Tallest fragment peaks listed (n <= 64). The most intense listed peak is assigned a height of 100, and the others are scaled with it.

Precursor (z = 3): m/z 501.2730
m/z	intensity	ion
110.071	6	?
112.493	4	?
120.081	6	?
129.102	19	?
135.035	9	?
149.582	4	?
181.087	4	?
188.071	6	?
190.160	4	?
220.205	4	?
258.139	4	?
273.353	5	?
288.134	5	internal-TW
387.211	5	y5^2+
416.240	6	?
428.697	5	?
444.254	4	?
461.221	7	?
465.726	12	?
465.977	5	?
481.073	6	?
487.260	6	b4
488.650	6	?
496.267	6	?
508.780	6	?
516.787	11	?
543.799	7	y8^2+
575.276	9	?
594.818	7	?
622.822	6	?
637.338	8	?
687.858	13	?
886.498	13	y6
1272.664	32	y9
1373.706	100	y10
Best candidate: KTWAEIRQQRW (99%)
Modifications: none | Chemical formula: C68H104N22O17 | Calculated monoisotopic mass: 1500.7950 Da | Error: +1.5 ppm | Backbone bonds with an ion: 6 of 10 | Protein: MAP7 domain-containing protein 1 (MAP7D1, Q3KQU3) | Taxon: Homo sapiens | Observed mass: 1500.797 Da

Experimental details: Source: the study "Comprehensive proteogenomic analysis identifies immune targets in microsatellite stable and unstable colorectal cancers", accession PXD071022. This sample is of Homo sapiens origin. HLA class I immunopeptidomics of primary colorectal tumours was combined with matched RNA-seq. The aim was to find tumour-associated and aberrantly expressed tumour-specific antigens, and to test whether microsatellite-stable tumours are antigen poor compared with microsatellite-unstable ones. Each tumour gave one immunoprecipitation, injected twice. Sample details: material: primary tumor tissue (colon); clinical group: colorectal adenocarcinoma; extract: HLA class I peptides (W6/32 immunoprecipitation). These peptides were analyzed without prior protease digestion. Which instrument? Orbitrap Ascend.